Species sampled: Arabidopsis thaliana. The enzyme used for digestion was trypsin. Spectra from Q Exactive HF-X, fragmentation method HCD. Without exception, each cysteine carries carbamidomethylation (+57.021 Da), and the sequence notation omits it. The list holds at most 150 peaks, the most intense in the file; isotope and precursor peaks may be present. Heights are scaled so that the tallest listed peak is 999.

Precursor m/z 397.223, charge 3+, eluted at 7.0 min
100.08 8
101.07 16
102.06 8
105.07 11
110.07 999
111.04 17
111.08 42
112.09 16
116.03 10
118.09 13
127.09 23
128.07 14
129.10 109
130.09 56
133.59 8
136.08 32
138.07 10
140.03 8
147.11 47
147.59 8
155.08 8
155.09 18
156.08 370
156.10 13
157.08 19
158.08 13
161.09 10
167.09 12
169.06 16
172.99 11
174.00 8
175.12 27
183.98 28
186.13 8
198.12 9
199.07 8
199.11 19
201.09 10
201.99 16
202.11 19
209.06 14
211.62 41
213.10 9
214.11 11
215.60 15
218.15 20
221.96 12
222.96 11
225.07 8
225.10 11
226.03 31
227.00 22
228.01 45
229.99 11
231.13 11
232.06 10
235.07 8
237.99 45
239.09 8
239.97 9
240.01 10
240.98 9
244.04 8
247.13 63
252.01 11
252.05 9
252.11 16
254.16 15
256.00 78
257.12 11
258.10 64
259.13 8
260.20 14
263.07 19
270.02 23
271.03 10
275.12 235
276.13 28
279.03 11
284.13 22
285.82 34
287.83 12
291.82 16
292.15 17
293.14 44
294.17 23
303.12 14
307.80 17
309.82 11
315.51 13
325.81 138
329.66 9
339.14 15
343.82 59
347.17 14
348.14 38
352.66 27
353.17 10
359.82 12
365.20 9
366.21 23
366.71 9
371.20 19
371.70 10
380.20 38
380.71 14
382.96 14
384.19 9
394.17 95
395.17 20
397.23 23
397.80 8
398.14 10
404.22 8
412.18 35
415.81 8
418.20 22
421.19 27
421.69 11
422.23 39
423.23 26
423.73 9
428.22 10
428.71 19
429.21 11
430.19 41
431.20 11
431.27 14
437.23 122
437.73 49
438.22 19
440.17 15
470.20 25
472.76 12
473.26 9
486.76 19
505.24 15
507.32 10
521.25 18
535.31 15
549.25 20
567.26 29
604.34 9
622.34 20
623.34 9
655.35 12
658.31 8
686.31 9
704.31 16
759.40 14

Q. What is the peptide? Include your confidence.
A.
  RHQLSHNVAK (99%)

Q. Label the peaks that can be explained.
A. 101.07 is Q immonium, 110.07 is H immonium, 111.08 is H immonium M+1, 112.09 is R-NH3 immonium, 129.10 is y1-H2O, 130.09 is y1-NH3, 147.11 is y1, 147.59 is b2++, 211.62 is b3++, 218.15 is y2, 294.17 is b2, 339.14 is SHN internal, 371.20 is b6-H2O++, 371.70 is b6-H2O++ M+1, 380.20 is b6++, 380.71 is b6++ M+1, 404.22 is b3-H2O, 422.23 is b3, 428.22 is b7-H2O++, 428.71 is b7-NH3++, 429.21 is b7-NH3++ M+1, 431.27 is y4, 437.23 is b7++, 437.73 is b7++ M+1, 438.22 is b7++ M+2, 486.76 is b8++, 507.32 is a4, 535.31 is b4, 604.34 is b5-H2O, 622.34 is b5, 623.34 is b5 M+1, 655.35 is y6, 759.40 is b6